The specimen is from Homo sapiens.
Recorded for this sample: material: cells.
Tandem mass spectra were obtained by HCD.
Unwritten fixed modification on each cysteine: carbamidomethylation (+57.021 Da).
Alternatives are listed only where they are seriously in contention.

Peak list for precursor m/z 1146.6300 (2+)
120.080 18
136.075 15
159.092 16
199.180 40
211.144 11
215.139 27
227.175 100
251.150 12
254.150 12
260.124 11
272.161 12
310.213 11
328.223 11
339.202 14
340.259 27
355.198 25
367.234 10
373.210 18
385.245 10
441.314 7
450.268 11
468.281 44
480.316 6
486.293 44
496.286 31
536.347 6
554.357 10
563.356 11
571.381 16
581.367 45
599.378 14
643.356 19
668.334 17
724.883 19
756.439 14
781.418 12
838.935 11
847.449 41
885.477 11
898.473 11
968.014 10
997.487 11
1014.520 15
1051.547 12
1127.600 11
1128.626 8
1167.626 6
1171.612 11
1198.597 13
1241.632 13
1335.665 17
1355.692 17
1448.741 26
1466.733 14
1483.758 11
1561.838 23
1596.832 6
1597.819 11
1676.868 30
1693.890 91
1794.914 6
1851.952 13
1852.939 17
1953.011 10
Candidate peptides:
- LLLTGTPLQNNLEELFHLLN, confident, 99%
Observed mass: 2291.245 Da
Residues the ladder does not order: H17-N20
Assignments:
- 120.080: immonium F
- 199.180: a2
- 211.144: PL internal
- 215.139: LT internal
- 227.175: b2
- 251.150: HL internal
- 254.150: LTG-18 internal
- 260.124: TGT internal
- 272.161: LTG internal
- 310.213: LLT-18 internal
- 328.223: LLT internal
- 339.202: PLQ internal
- 340.259: b3
- 373.210: LTGT internal
- 385.245: LLTG internal
- 441.314: b4
- 480.316: b5-18
- 496.286: y4
- 571.381: a6
- 581.367: b6-18
- 599.378: b6
- 643.356: y5
- 756.439: y6
- 838.935: y14-17^2
- 847.449: y14^2
- 885.477: y7
- 968.014: y17-18^2
- 997.487: y8-17
- 1014.520: y8
- 1127.600: y9
- 1241.632: y10
- 1355.692: y11
- 1466.733: y12-17
- 1483.758: y12
- 1596.832: y13
- 1676.868: y14-17
- 1693.890: y14
- 1794.914: y15
- 1851.952: y16
- 1953.011: y17